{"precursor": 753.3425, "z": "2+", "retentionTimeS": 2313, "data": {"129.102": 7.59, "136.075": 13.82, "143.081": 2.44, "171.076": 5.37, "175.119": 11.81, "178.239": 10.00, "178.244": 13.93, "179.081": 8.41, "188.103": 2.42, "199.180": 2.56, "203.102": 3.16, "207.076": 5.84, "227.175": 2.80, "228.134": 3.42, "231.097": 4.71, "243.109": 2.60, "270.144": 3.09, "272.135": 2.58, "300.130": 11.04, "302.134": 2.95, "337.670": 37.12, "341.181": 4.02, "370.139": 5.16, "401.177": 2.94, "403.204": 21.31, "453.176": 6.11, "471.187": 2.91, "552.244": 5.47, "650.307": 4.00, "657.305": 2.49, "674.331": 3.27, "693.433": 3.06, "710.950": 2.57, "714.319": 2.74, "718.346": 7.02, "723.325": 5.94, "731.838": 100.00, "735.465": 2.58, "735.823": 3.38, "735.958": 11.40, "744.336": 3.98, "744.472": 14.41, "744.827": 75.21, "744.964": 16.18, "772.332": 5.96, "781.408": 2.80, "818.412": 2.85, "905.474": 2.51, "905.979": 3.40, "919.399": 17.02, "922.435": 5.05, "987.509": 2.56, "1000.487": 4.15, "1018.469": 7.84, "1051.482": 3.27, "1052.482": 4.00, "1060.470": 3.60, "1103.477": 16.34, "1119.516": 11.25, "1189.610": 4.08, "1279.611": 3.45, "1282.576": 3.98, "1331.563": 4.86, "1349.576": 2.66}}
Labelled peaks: [(175.119, "y1 +R"), (403.204, "y3 +NN"), (674.331, "y5 +RD"), (337.670, "y5++"), (650.307, "y10++"), (207.076, "b1 +[Carbamyl]-Y"), (370.139, "b2 +Y"), (471.187, "b3 +T"), (1103.477, "b8"), (552.244, "b8++"), (1331.563, "b10 +NN"), (272.135, "y2-NH3"), (657.305, "y5-NH3"), (772.332, "y6-NH3"), (919.399, "y7-NH3"), (1018.469, "y8-NH3"), (1119.516, "y9-NH3"), (1282.576, "y10-NH3"), (453.176, "b3-H2O"), (179.081, "a1"), (744.336, "parent-H2O++"), (744.827, "parent-NH3++"), (136.075, "imm(Y)")]
Proposed peptide: [Carbamyl]-YYTVFDRDNNR
Chance of being right: 0.85
Modifications: carbamylation on the N-terminus
Bonds covered: 6 of 10

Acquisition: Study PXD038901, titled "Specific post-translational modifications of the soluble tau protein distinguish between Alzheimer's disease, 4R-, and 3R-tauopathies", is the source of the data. The sample originates from Homo sapiens. Recorded for this sample: material: post mortem brain cortex. Peptides were generated by digestion with trypsin. The mass spectrometer used was Orbitrap Fusion Lumos, with HCD as the fragmentation method.